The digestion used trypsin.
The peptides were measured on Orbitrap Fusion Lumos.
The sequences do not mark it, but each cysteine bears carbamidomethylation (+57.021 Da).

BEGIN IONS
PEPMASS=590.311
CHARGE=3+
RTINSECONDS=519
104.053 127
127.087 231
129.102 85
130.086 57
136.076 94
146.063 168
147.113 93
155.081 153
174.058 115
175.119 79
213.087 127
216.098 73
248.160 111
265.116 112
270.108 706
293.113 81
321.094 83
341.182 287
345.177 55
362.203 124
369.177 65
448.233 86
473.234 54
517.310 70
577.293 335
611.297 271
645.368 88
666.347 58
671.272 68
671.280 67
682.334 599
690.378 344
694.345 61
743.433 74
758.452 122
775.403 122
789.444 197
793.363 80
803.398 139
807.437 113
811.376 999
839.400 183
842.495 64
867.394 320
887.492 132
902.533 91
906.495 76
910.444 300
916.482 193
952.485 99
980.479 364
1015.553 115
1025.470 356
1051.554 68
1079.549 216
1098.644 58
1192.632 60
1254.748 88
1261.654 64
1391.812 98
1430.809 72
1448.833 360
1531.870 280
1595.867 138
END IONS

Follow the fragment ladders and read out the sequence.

Precursor m/z = 590.311, charge = 3+, neutral mass = 1767.911 Da.

The y-ion series, read from the C-terminus, with a start of 19.018 (water plus a proton):
y1 147.113: +128.095 = K
y2 248.160: +101.047 = T
y3 362.203: +114.043 = N
y5 577.293: +215.090 = a gap that could be N + T, or Q + S
y6 690.378: +113.085 = L/I
y7 789.444: +99.066 = V
y8 902.533: +113.089 = L/I
y10 1098.644: +196.111 = a gap that could be P + V
y11 1254.748: +156.104 = R
y12 1391.812: +137.064 = H
y13 1448.833: +57.021 = G
y14 1595.867: +147.034 = M(+15.99)
From the end of the y ladder to the whole peptide (MH+): 173.05 = M with the terminal +42.01

For the b series, read from the N-terminus and start from a proton (1.007):
b1 174.058: +173.051 = M with the terminal +42.01
b2 321.094: +147.036 = M(+15.99)
b(n) 671.272: +350.178 = residues left unassigned
b(n) 867.394: +196.122 = a gap that could be P + V
b(n) 980.479: +113.085 = L/I
b(n) 1079.549: +99.070 = V
b(n) 1192.632: +113.083 = L/I

The steps fix (+42.01)-MM(+15.99)GHR{196.122}LVL{215.090}NTK, where a mass stands for residues that they leave open. I and L are not distinguished.

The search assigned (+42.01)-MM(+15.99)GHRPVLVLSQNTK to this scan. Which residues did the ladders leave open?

196.122 Da is PV, whose residues add up to 196.121.
215.090 Da is SQ, whose residues add up to 215.091.
Its calculated mass is 1767.912 Da, and the precursor gives 1767.911.

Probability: 95%
Marked peaks: imm(M) = 104.053 | y1-18 = 129.102 | y1-17 = 130.086 | a1 = 146.063 | y1 = 147.113 | b1 = 174.058 | y2 = 248.160 | b2 = 321.094 | y3-17 = 345.177 | y3 = 362.203 | y4-17 = 473.234 | y5 = 577.293 | b5 = 671.272 | y6 = 690.378 | y7 = 789.444 | b14-17^2 = 803.398 | a7 = 839.400 | b7 = 867.394 | y8 = 902.533 | b8-64 = 916.482 | a8 = 952.485 | b8 = 980.479 | b9-64 = 1015.553 | a9 = 1051.554 | b9 = 1079.549 | y10 = 1098.644 | b10 = 1192.632 | y11 = 1254.748 | b11-18 = 1261.654 | y12 = 1391.812 | y13-18 = 1430.809 | y13 = 1448.833 | y14-64 = 1531.870 | y14 = 1595.867